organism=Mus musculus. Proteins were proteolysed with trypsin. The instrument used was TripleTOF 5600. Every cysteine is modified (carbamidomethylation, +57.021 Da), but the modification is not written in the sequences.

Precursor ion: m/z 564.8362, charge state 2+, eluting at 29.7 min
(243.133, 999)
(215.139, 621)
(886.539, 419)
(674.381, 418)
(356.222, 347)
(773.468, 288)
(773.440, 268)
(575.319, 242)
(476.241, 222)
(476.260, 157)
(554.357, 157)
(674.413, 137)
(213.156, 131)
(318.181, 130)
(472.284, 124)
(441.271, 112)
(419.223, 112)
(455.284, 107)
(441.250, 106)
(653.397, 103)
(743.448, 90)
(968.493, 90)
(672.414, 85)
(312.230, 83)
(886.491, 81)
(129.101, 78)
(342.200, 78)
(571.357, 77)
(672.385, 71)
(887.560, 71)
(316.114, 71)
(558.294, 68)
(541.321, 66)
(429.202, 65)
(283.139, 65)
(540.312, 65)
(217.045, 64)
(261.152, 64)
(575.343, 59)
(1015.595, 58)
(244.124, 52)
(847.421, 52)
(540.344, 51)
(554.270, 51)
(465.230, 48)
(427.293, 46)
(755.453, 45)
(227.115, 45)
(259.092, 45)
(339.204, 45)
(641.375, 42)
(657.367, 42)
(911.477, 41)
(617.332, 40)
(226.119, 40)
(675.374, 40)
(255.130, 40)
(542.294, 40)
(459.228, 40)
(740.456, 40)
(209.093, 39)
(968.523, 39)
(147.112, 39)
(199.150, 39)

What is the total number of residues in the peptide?
Residues: 11.

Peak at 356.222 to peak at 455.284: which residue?
For a gap of 99.062, the match is valine (V), with residue mass 99.068.

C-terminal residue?
Lysine (K).

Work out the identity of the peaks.
147.112: y1 +K
261.152: y2 +N
318.181: y3 +G
419.223: y4 +T
476.241: y5 +G
575.319: y6 +V
674.381: y7 +V
773.440: y8 +V
886.539: y9 +I
1015.595: y10 +E
243.133: b2 +IE
356.222: b3 +I
455.284: b4 +V
554.357: b5 +V
129.101: y1-H2O
459.228: y5-NH3
558.294: y6-NH3
657.367: y7-NH3
755.453: y8-H2O
215.139: a2
427.293: a4
312.230: int. IVV
342.200: int. EIV
441.271: int. EIVV

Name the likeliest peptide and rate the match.
- IEIVVVGTGNK | confident

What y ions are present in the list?
y1, y2, y3, y4, y5, y6, y7, y8, y9 and y10.